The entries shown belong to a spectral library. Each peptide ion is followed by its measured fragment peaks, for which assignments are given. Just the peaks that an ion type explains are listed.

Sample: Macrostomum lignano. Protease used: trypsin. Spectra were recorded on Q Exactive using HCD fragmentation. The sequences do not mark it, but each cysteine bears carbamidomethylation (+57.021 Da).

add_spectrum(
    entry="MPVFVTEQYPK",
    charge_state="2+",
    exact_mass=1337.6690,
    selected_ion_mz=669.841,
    peakList=[(101.071,0.12,"immonium Q"),(102.055,0.06,"immonium E"),(104.053,0.51,"immonium M"),(120.081,0.54,"immonium F"),(129.102,0.54,"y1-H2O+"),(130.086,0.13,"y1-NH3+"),(136.076,0.41,"immonium Y"),(147.113,0.23,"y1+"),(169.134,1.00,"internal PV-CO"),(173.129,0.05,"internal VT-CO"),(183.113,0.05,"internal VT-H2O"),(197.129,0.58,"internal PV"),(201.106,0.41,"a2+"),(201.123,0.10,"internal VT"),(219.150,0.18,"internal VF-CO"),(226.155,0.24,"y2-H2O+"),(229.101,0.25,"b2+"),(231.098,0.05,"internal TE"),(244.166,0.67,"y2+"),(247.144,0.11,"internal VF"),(258.109,0.08,"internal EQ"),(310.157,0.07,"b3-H2O+"),(328.169,0.79,"b3+"),(344.197,0.39,"internal PVF"),(359.155,0.22,"internal TEQ"),(407.229,0.27,"y3+"),(443.265,0.09,"internal PVFV"),(447.243,0.06,"a4+"),(458.222,0.07,"internal VTEQ"),(475.237,0.09,"b4+"),(522.219,0.08,"internal TEQY"),(535.287,0.05,"y4+"),(664.330,0.08,"y5+"),(765.377,0.21,"y6+"),(864.449,0.22,"y7+"),(1011.517,0.28,"y8+"),(1110.579,0.09,"y9+")]
)
Certainty: almost certain, 99%

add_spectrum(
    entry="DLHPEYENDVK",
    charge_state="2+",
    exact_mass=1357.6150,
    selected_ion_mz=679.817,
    peakList=[(102.055,0.03,"immonium E"),(110.072,1.00,"immonium H"),(129.102,0.24,"y1-H2O+"),(130.086,0.14,"y1-NH3+"),(136.076,0.04,"immonium Y"),(147.113,0.25,"y1+"),(199.108,0.03,"internal PE-CO"),(201.124,0.07,"a2+"),(223.155,0.02,"internal LH-CO"),(227.103,0.07,"internal PE"),(228.171,0.03,"y2-H2O+"),(230.077,0.02,"internal ND"),(235.119,0.05,"internal HP"),(246.181,0.26,"y2+"),(251.150,0.07,"internal LH"),(293.113,0.02,"internal EY"),(348.167,0.24,"b3-H2O+"),(361.208,0.02,"y3+"),(366.177,0.49,"b3+"),(390.166,0.05,"internal PEY"),(475.251,0.06,"y4+"),(497.230,0.04,"y8++"),(519.209,0.05,"internal PEYE"),(522.183,0.05,"internal YEND"),(556.753,0.04,"y9-H2O++"),(565.759,0.07,"y9++"),(592.273,0.03,"b5+"),(604.296,0.02,"y5+"),(633.255,0.02,"internal PEYEN"),(748.279,0.20,"internal PEYEND"),(755.337,0.04,"b6+"),(767.357,0.07,"y6+"),(884.380,0.03,"b7+"),(896.400,0.03,"y7+"),(975.443,0.02,"y8-H2O+"),(976.429,0.03,"y8-NH3+"),(993.453,0.45,"y8+"),(998.422,0.02,"b8+"),(1113.448,0.10,"b9+")]
)
Certainty: almost certain, 99%

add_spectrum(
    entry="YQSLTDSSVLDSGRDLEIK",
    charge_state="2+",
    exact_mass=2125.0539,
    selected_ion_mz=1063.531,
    peakList=[(101.071,0.03,"immonium Q"),(129.102,0.37,"y1-H2O+"),(130.087,0.13,"y1-NH3+"),(136.076,1.00,"immonium Y"),(147.113,0.18,"y1+"),(173.129,0.10,"internal SL-CO"),(201.124,0.09,"internal SL"),(215.139,0.07,"internal LT"),(216.098,0.05,"internal QS"),(242.186,0.04,"y2-H2O+"),(243.133,0.04,"internal LE"),(260.197,0.28,"y2+"),(275.103,0.18,"b2-NH3+"),(284.160,0.04,"internal SLT-H2O"),(292.129,0.68,"b2+"),(302.170,0.03,"internal SLT"),(361.151,0.27,"b3-H2O+"),(371.229,0.08,"y3-H2O+"),(379.161,0.27,"b3+"),(417.197,0.04,"internal SLTD"),(474.236,0.07,"b4-H2O+"),(502.324,0.09,"y4+"),(917.507,0.22,"y8+"),(917.971,0.07,"y17++"),(1032.530,0.07,"y9+"),(1145.612,0.07,"y10+"),(1244.676,0.04,"y11+"),(1331.704,0.03,"y12+"),(1418.742,0.04,"y13+"),(1634.817,0.04,"y15+")]
)
Certainty: almost certain, 99%

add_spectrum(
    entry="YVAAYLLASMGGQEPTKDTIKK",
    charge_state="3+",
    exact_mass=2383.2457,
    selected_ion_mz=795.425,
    peakList=[(101.072,0.08,"immonium Q"),(102.056,0.09,"immonium E"),(129.102,0.55,"y1-H2O+"),(130.087,0.06,"y1-NH3+"),(136.076,1.00,"immonium Y"),(143.118,0.05,"internal VA-CO"),(147.113,0.12,"y1+"),(157.133,0.05,"internal LA-CO"),(171.113,0.05,"internal VA"),(185.129,0.05,"internal LA"),(197.129,0.09,"internal TI-H2O"),(199.181,0.10,"internal LL-CO"),(215.140,0.06,"internal TI"),(227.176,0.08,"internal LL"),(235.108,0.07,"internal AY"),(235.144,0.82,"a2+"),(242.150,0.06,"internal VAA"),(249.160,0.07,"internal YL-CO"),(263.139,0.38,"b2+"),(275.208,0.12,"y2+"),(277.155,0.08,"internal YL"),(306.145,0.19,"internal AAY"),(334.176,0.25,"b3+"),(348.191,0.06,"internal AYL"),(405.213,0.07,"b4+"),(419.229,0.13,"internal AAYL"),(489.339,0.06,"y4+"),(651.357,0.05,"y12++"),(716.874,0.06,"y13++"),(760.391,0.05,"y14++"),(760.892,0.06,"y14++ iso1"),(852.455,0.10,"y16++"),(908.993,0.07,"y17++"),(930.564,0.13,"y8+"),(990.521,0.07,"y18++"),(1061.567,0.12,"y20++"),(1301.703,0.07,"y12+"),(1519.772,0.05,"y14+"),(1520.775,0.05,"y14+ iso1"),(1590.813,0.05,"y15+")]
)
Certainty: almost certain, 99%

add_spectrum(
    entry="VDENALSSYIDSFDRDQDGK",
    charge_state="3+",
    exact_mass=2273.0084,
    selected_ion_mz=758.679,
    peakList=[(102.055,0.10,"immonium E"),(112.087,0.07,"immonium R-NH3"),(120.081,0.18,"immonium F"),(129.102,1.00,"y1-H2O+"),(130.087,0.07,"y1-NH3+"),(136.076,0.28,"immonium Y"),(147.113,0.11,"y1+"),(186.124,0.06,"y2-H2O+"),(187.108,0.28,"a2+"),(204.135,0.35,"y2+"),(215.103,0.34,"b2+"),(315.130,0.08,"internal ENA"),(319.162,0.07,"y3+"),(320.125,0.08,"internal SSY-H2O"),(338.134,0.07,"internal SSY"),(359.120,0.14,"internal DEN"),(430.157,0.17,"internal DENA"),(529.226,0.06,"b5+"),(534.244,0.08,"y9++"),(642.312,0.08,"b6+"),(648.296,0.08,"y11++"),(718.349,0.09,"y6+"),(729.828,0.08,"y12++"),(773.346,0.12,"y13++"),(816.861,0.36,"y14++"),(873.404,0.21,"y15++"),(908.920,0.09,"y16++"),(1067.477,0.14,"y9+"),(1182.502,0.18,"y10+"),(1295.589,0.09,"y11+")]
)
Certainty: almost certain, 99%